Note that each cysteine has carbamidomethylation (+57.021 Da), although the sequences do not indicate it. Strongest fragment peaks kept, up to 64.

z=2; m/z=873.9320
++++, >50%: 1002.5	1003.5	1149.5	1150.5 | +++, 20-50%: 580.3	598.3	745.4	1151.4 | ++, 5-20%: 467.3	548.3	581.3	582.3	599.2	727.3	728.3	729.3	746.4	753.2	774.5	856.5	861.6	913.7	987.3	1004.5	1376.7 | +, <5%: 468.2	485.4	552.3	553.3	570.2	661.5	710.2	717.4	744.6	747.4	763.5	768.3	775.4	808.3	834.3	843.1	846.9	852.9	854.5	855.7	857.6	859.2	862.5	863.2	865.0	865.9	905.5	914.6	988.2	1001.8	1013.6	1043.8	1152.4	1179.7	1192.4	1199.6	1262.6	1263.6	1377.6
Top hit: ELQNLFPDEIAADGSK (firm, 99%)
Molecular formula: C76H119N19O28; Matched intensity: 67%; Backbone bonds with an ion: 7 of 15; Source protein: Phytoene dehydrogenase (KP509_08G066500, A0A8T2UH88); Residues: 464-479; Species: Ceratopteris richardii; Measured neutral mass: 1745.849 Da; Order not fixed by the main ion series: E1-Q3, D8-E9, A11-K16
Fragment annotation: 467.3 -> b4-H2O; 548.3 -> y6; 570.2 -> a5; 580.3 -> b5-H2O; 598.3 -> b5; 599.2 -> b5+i; 661.5 -> y7; 717.4 -> a6; 727.3 -> b6-H2O; 728.3 -> b6-NH3; 729.3 -> b6-NH3+i; 745.4 -> b6; 746.4 -> b6+i; 865.0 -> p-H2O²⁺; 905.5 -> y9; 1002.5 -> y10; 1003.5 -> y10+i; 1149.5 -> y11; 1150.5 -> y11+i; 1199.6 -> b10; 1262.6 -> y12; 1376.7 -> y13; 1377.6 -> y13+i

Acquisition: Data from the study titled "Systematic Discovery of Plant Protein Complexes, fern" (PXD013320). Origin (species): Ceratopteris richardii. Conditions of this sample: run type: fraction series; material: frond extract; extract: native extract, size exclusion chromatography. The protease here was trypsin. These spectra were measured on Orbitrap Fusion. Fragments were measured at unit resolution, so match them within 0.5 m/z.